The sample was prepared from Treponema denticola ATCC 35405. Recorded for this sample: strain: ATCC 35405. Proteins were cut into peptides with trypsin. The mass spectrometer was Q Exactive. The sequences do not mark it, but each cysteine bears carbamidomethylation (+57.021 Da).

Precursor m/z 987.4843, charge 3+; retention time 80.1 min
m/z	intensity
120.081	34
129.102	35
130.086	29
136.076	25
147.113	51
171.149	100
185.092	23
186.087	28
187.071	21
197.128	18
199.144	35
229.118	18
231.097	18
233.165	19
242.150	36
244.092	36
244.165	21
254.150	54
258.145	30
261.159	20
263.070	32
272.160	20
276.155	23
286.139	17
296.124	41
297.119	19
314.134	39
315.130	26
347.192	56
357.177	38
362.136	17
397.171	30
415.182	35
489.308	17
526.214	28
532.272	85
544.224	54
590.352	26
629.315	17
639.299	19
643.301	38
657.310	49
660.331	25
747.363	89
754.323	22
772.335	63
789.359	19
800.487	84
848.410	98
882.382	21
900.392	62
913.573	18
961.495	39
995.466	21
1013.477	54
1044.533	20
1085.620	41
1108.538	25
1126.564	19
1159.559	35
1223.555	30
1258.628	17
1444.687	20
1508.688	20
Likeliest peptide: VVPSETELDQLLQGEVDM(ox)LTSQGQAEK - 90%
Calculated monoisotopic mass: 2959.4332 Da; Error: -0.7 ppm; Intensity explained: 56%; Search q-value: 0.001; Measured neutral mass: 2959.431 Da
Interpreted peaks:
120.081	34	?
129.102	35	y1-H2O
130.086	29	y1-NH3
136.076	25	?
147.113	51	y1
171.149	100	a2
185.092	23	?
186.087	28	?
187.071	21	?
197.128	18	?
199.144	35	b2
229.118	18	?
231.097	18	?
233.165	19	?
242.150	36	?
244.092	36	?
244.165	21	?
254.150	54	?
258.145	30	y2-H2O
261.159	20	?
263.070	32	?
272.160	20	?
276.155	23	y2
286.139	17	int GEV
296.124	41	int PSE-H2O
297.119	19	int QGE-H2O
314.134	39	int PSE
315.130	26	int QGE
347.192	56	y3
357.177	38	int LDQ
362.136	17	int VDM(ox)
397.171	30	?
415.182	35	int PSET
489.308	17	?
526.214	28	?
532.272	85	y5
544.224	54	int PSETE
590.352	26	?
629.315	17	?
639.299	19	?
643.301	38	y6-NH3
657.310	49	int PSETEL
660.331	25	y6
747.363	89	y7
754.323	22	?
772.335	63	?
789.359	19	?
800.487	84	?
848.410	98	y8
882.382	21	?
900.392	62	?
913.573	18	?
961.495	39	y9
995.466	21	?
1013.477	54	?
1044.533	20	y10-CH4SO
1085.620	41	?
1108.538	25	y10
1126.564	19	?
1159.559	35	y11-CH4SO
1223.555	30	y11
1258.628	17	y12-CH4SO
1444.687	20	y14-CH4SO
1508.688	20	y14